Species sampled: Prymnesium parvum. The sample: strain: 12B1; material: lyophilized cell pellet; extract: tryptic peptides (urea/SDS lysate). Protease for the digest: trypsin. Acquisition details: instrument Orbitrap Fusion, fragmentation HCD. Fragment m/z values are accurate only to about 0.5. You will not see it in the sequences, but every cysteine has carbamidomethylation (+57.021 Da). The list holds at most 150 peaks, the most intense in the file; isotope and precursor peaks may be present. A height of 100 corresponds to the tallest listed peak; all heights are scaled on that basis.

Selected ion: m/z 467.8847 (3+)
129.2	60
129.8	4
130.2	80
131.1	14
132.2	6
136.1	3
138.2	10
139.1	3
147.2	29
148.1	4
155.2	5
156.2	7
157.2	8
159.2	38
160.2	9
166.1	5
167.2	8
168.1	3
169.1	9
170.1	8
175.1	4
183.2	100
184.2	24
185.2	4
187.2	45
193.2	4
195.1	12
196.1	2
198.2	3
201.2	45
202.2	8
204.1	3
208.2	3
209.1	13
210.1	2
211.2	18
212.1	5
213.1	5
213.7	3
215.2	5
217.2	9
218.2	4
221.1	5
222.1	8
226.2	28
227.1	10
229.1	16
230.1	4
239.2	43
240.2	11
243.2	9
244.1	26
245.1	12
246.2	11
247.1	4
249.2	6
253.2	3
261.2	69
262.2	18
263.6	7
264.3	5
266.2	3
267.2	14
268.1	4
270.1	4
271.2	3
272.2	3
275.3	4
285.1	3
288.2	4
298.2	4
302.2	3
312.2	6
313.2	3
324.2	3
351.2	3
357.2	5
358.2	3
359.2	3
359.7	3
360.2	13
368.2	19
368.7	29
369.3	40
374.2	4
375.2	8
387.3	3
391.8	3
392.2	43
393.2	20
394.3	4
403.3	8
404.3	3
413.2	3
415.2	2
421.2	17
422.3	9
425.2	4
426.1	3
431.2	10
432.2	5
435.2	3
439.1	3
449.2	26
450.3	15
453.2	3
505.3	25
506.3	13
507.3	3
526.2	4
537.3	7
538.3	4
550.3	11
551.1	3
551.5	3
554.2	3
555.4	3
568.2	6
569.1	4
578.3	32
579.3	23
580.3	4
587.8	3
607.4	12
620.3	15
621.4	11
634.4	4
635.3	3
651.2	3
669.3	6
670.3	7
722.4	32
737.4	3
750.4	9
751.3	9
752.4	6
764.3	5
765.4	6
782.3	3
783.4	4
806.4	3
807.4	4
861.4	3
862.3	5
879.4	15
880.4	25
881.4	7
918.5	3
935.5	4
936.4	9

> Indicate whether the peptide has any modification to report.
No, nothing to report.

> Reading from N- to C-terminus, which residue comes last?
Lysine (K)

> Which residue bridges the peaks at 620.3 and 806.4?
Taking the difference yields 186.1, in agreement with tryptophan (W), residue mass 186.1.

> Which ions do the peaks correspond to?
147.2 is y1 | 261.2 is y2 | 392.2 is y3 | 505.3 is y4 | 620.3 is y5 | 806.4 is y6 | 935.5 is y7 | 229.1 is b2 | 782.3 is b6 | 129.2 is y1-H2O | 243.2 is y2-H2O | 211.2 is b2-H2O | 879.4 is b7-H2O | 201.2 is a2 | 449.2 is b7²⁺ or b4-H2O | 578.3 is b5-H2O or y9-H2O²⁺ | 159.2 is immonium W

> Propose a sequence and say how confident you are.
EVTHEWDLMNK
Reliability: 99%

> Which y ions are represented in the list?
y1, y2, y3, y4, y5, y6 and y7.

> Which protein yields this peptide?
Histidine kinase/HSP90-like ATPase domain-containing protein (AB1Y20_015414, A0AB34JXP1), residues 389 to 399; the same sequence is also encoded elsewhere (other genes: 5).